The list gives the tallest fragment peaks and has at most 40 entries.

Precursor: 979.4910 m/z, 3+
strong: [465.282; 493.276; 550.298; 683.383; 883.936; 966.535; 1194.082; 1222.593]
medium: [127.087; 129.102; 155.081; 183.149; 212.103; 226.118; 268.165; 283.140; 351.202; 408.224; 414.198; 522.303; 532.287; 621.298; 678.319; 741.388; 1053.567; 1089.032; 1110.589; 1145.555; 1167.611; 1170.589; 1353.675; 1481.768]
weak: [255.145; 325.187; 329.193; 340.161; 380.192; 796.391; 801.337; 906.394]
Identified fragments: a(2) (127.087), b(2) (155.081), b(3) (226.118), y(2)-NH3 (255.145), int(GPI) (268.165), b(4) (283.140), int(GPIG) (325.187), y(3) (329.193), b(5) (380.192), int(P[+15.9949]GDK) (414.198), a(6) (465.282), b(6) (493.276), a(7) (522.303), b(7)-H2O (532.287), b(7) (550.298), y(7) (683.383), y(16)++ (741.388), y(19)++ (883.936), y(10) (966.535), y(11) (1053.567), y(24)++ (1089.032), y(12) (1110.589), y(25)++ (1145.555), y(13) (1167.611), b(14) (1170.589), y(26)++ (1194.082), y(27)++ (1222.593), y(15) (1353.675), y(16) (1481.768)
Leading candidate: GPAGPIGPP[+15.9949]GPAGQP[+15.9949]GDKGEGGSP[+15.9949]GLP[+15.9949]GIAGPR
Confidence: likely, 75%

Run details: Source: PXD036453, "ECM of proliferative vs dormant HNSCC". Organisms in this study: Homo sapiens and Mus musculus. Recorded for this sample: strain: HEp3; material: tumor xenograft; health: head and neck squamous cell carcinoma; tumor state: dormant; extract: decellularized ECM-enriched insoluble fraction. Protease for the digest: trypsin. Instrument: LTQ Orbitrap Velos.